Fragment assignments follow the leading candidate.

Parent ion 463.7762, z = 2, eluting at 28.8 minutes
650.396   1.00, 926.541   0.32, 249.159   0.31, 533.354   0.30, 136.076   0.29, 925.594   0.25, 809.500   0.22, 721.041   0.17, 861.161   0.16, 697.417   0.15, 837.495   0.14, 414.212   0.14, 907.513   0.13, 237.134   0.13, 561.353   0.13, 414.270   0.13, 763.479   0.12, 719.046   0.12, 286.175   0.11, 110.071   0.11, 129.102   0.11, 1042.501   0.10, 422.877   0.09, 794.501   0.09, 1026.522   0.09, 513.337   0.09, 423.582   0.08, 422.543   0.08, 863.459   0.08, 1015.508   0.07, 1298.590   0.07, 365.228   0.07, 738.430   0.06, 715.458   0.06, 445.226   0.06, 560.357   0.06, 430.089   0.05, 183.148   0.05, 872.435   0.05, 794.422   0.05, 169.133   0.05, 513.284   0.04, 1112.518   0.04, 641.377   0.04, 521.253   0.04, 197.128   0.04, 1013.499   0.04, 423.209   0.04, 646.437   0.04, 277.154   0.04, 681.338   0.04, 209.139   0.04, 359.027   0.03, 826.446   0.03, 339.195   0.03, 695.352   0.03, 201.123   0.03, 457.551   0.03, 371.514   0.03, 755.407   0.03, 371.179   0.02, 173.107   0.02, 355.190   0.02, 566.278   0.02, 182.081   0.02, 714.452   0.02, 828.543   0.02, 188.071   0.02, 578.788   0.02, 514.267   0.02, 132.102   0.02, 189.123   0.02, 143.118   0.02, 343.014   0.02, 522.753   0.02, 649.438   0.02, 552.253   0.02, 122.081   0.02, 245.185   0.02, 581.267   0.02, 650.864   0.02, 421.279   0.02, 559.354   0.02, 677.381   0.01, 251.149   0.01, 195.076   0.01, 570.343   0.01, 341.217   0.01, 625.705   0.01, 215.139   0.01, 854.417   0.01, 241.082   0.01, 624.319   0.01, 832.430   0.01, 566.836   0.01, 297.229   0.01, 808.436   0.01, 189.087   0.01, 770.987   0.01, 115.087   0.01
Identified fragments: 189.123 y2; 286.175 y3; 414.270 y4; 513.337 y5; 650.396 y6; 763.479 y7; 277.154 b2; 414.212 b3; 513.284 b4; 641.377 b5; 738.430 b6; 837.495 b7; 249.159 a2; 809.500 a7; 926.541 parent; 365.228 int. HVK; 110.071 Imm-H; 136.076 Imm-Y
Leading candidate: YIHVKPVA (confidence 99%)
Mods: none
Molecular formula: C45H71N11O10
Precursor error: -0.7 ppm
Share of listed intensity explained: 45%
Source protein: Replication factor C subunit 1 (RFC1, P35251)
Location: 889-896
Species: Homo sapiens
Observed mass: 925.538 Da
Stretches of unproven order: none

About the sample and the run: Taxon: Homo sapiens. Experimental condition: strain: C8166; material: T cell line cells; treatment: HIV-1 IIIB infection; extract: HLA class I-bound peptides (W6/32 immunoprecipitation). Enzyme field: none; sample not digested. Instrument used: Orbitrap Fusion Lumos.